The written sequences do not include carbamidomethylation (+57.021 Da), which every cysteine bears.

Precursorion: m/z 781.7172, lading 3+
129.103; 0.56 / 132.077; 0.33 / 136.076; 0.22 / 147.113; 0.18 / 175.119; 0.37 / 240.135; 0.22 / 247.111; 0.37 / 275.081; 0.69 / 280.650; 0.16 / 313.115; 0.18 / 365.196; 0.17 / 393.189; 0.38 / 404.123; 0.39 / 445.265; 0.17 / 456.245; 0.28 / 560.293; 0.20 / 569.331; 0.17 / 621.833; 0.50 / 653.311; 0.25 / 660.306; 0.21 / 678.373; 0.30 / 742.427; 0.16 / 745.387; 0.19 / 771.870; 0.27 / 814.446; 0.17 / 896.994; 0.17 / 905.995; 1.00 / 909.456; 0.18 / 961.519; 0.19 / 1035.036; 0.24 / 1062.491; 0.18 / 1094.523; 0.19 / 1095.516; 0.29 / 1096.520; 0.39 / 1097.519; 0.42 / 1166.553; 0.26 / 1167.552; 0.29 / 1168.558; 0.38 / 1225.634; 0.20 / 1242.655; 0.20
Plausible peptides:
* NCEEPTEKLPFPIIDDRNR [very strong]
Modifications: only the fixed ones
Mass error: -1.2 ppm
Cleavages seen: 9 of 18
Taxon: Homo sapiens
Neutral mass: 2342.130 Da
Order not fixed by the main ion series: N1-C2, P5-E7, P10-D15, R17-N18
Ion assignments: y1 +R (175.119), y3 +RN (445.265), y4 +D (560.293), y4++ (280.650), y10 (1242.655), y10++ (621.833), y11++ +L (678.373), y12++ +K (742.427), y15++ +PTE (905.995), y17++ +EE (1035.036), b2 +NC (275.081), b3 +E (404.123), y10-NH3 (1225.634), y15-H2O++ (896.994), y16-H2O++ (961.519), internal PTEK (456.245), internal PTEKL (569.331)

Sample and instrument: The sample was sourced from Homo sapiens. Experimental condition: clinical group: histologically normal; time: fetal; material: liver; extract: basic reversed-phase peptide fractionation; method: basic reversed-phase fractionation, LTQ Orbitrap Elite; fraction: 08. Tandem mass spectra were obtained by HCD.